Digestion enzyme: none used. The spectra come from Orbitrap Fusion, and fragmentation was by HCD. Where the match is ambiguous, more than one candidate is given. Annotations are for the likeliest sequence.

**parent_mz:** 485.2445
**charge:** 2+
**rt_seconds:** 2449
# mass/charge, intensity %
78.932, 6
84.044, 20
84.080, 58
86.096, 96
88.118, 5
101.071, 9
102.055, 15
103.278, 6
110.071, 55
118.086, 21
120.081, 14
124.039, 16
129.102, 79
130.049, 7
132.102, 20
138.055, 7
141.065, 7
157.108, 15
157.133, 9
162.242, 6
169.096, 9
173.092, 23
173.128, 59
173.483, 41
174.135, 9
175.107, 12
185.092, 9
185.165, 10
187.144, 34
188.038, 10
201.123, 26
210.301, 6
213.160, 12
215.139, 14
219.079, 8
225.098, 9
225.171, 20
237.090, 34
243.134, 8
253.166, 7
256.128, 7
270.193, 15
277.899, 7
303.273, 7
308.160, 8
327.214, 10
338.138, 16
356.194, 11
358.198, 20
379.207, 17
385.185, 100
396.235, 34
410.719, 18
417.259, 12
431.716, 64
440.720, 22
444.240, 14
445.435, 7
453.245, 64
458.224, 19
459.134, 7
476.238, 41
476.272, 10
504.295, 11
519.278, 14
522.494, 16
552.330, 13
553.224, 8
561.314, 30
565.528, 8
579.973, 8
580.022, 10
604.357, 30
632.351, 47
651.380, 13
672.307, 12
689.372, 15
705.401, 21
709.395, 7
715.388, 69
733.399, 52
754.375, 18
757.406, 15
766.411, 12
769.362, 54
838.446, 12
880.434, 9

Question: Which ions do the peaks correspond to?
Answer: 86.096 = immonium L/I | 715.388 = b(7)-H2O | 453.245 = prec-CH4SO 2+ | 431.716 = b(8)-H2O 2+ | 733.399 = b(7) | 632.351 = b(6) | 476.238 = prec-H2O 2+ | 237.090 = y(2) | 604.357 = a(6) | 561.314 = b(5) | 173.092 = y(2)-CH4SO | 440.720 = b(8) 2+ | 705.401 = a(7) | 358.198 = b(7)-H2O 2+ | 338.138 = y(3) | 270.193 = b(2) | 120.081 = immonium F | 417.259 = b(3) | 504.295 = b(4) | 880.434 = b(8) | 553.224 = y(6) | 219.079 = y(2)-H2O | 253.166 = b(2)-NH3

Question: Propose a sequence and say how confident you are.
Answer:
  RLFSGATM(ox)A 99%

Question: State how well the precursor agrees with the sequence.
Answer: The calculated m/z comes out at 485.2448, for an error of -0.5 ppm.